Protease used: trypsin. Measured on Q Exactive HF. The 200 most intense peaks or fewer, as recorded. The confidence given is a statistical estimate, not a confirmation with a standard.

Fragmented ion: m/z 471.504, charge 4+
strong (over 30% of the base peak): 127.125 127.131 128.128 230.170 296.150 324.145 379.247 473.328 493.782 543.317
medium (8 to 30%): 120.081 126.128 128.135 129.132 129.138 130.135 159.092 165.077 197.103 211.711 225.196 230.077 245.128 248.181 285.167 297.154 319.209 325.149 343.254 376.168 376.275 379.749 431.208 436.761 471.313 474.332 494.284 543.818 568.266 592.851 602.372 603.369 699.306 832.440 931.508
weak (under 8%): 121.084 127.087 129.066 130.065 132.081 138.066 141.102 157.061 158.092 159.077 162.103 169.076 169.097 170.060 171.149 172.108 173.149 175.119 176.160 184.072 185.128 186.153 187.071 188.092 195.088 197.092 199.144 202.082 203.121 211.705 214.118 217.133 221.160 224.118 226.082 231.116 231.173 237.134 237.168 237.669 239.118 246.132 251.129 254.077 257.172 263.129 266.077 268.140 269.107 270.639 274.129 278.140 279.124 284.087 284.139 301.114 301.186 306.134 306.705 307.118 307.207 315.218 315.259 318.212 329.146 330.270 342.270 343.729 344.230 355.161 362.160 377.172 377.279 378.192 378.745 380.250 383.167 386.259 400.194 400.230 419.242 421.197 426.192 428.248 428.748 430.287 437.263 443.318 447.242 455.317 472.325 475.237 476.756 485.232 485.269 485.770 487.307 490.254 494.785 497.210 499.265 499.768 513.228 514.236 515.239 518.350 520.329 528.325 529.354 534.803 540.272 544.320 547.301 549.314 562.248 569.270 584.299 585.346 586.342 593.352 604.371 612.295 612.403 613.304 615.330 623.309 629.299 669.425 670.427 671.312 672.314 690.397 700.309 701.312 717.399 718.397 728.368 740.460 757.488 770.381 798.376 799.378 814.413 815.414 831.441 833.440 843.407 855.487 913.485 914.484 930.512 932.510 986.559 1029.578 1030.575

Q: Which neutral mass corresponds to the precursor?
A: 1881.987 Da, from (m/z − 1.00728) × 4.

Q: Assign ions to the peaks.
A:
* 376.28 = y(1)
* 473.33 = y(2)
* 237.17 = y(2)^2+
* 315.22 = y(3)^2+
* 343.73 = y(4)^2+
* 757.49 = y(5)
* 379.25 = y(5)^2+
* 436.76 = y(6)^2+
* 986.56 = y(7)
* 493.78 = y(7)^2+
* 543.32 = y(8)^2+
* 592.85 = y(9)^2+
* 324.15 = b(2)
* 421.20 = b(3)
* 568.27 = b(4)
* 699.31 = b(5)
* 798.38 = b(6)
* 455.32 = y(2)-H2O
* 612.40 = y(3)-NH3
* 306.71 = y(3)-NH3^2+
* 669.43 = y(4)-NH3
* 740.46 = y(5)-NH3
* 855.49 = y(6)-NH3
* 428.25 = y(6)-NH3^2+
* 485.27 = y(7)-NH3^2+
* 534.80 = y(8)-NH3^2+
* 306.13 = b(2)-H2O
* 296.15 = a(2)
* 540.27 = a(4)
* 671.31 = a(5)
* 770.38 = a(6)
* 129.07 = internal AG
* 159.08 = internal DA-CO
* 171.15 = internal VV-CO
* 187.07 = internal DA
* 199.14 = internal VV
* 202.08 = internal ND-CO
* 203.12 = internal MV-CO
* 214.12 = internal VN
* 217.13 = internal PF-CO
* 230.08 = internal ND
* 231.12 = internal MV
* 245.13 = internal PF
* 284.14 = internal WP
* 285.17 = internal AGR
* 301.11 = internal NDA
* 329.15 = internal VND
* 376.17 = internal PFM
* 400.19 = internal DAGR
* 431.21 = internal WPF
* 475.24 = internal PFMV
* 562.25 = internal WPFM
* 120.08 = F immonium
* 159.09 = W immonium
* 230.17 = tag ion
* 126.13 = reporter
* 127.13 = reporter
* 127.13 = reporter
* 128.13 = reporter
* 128.14 = reporter
* 129.13 = reporter
* 129.14 = reporter
* 130.14 = reporter
* 121.08 = F immonium isotope
* 231.17 = tag ion isotope
* 237.67 = y(2)^2+ isotope
* 246.13 = internal PF isotope
* 297.15 = a(2) isotope
* 307.21 = y(3)-NH3^2+ isotope
* 325.15 = b(2) isotope
* 344.23 = y(4)^2+ isotope
* 377.17 = internal PFM isotope
* 377.28 = y(1) isotope
* 379.75 = y(5)^2+ isotope
* 380.25 = y(5)^2+ 2nd isotope
* 428.75 = y(6)-NH3^2+ isotope
* 437.26 = y(6)^2+ isotope
* 474.33 = y(2) isotope
* 485.77 = y(7)-NH3^2+ isotope
* 494.28 = y(7)^2+ isotope
* 494.79 = y(7)^2+ 2nd isotope
* 543.82 = y(8)^2+ isotope
* 544.32 = y(8)^2+ 2nd isotope
* 569.27 = b(4) isotope
* 593.35 = y(9)^2+ isotope
* 670.43 = y(4)-NH3 isotope
* 672.31 = a(5) isotope
* 700.31 = b(5) isotope
* 701.31 = b(5) 2nd isotope
* 799.38 = b(6) isotope

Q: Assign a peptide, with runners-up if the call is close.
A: HWPFMVVNDAGRPK(tmt)
Certainty: very high, 99%

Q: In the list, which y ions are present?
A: y1, y2, y3, y4, y5, y6, y7, y8 and y9.

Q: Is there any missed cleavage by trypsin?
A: No missed sites.